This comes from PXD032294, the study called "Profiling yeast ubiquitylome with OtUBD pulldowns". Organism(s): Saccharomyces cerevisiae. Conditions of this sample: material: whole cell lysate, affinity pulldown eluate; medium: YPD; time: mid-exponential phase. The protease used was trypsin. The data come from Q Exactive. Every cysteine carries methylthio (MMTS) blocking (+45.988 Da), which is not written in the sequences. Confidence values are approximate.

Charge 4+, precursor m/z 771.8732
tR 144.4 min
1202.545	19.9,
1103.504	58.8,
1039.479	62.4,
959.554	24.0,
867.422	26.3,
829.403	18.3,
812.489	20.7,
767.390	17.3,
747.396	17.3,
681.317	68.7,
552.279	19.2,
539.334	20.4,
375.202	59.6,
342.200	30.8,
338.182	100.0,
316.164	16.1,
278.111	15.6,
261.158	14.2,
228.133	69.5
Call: NLFPGSVFNNKDHAIDLYGDSVEVDYR
Chance of being right: 0.90
Modified residues: none; Elemental formula: C138H202N36O45; Calculated monoisotopic mass: 3083.4625 Da; Explained intensity: 78%; Bond coverage: 8 of 26; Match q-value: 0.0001; Protein match: GPI-anchor transamidase (GPI8, P49018); Position in protein: 89-115; Observed mass: 3083.464 Da
Annotated peaks:
1202.545	19.9 y10,
1103.504	58.8 y19-17(2+),
1039.479	62.4 y9,
959.554	24.0 ?,
867.422	26.3 y7,
829.403	18.3 ?,
812.489	20.7 ?,
767.390	17.3 ?,
747.396	17.3 ?,
681.317	68.7 y5,
552.279	19.2 y4,
539.334	20.4 ?,
375.202	59.6 b3,
342.200	30.8 internal IDL,
338.182	100.0 y2,
316.164	16.1 ?,
278.111	15.6 ?,
261.158	14.2 internal LF,
228.133	69.5 b2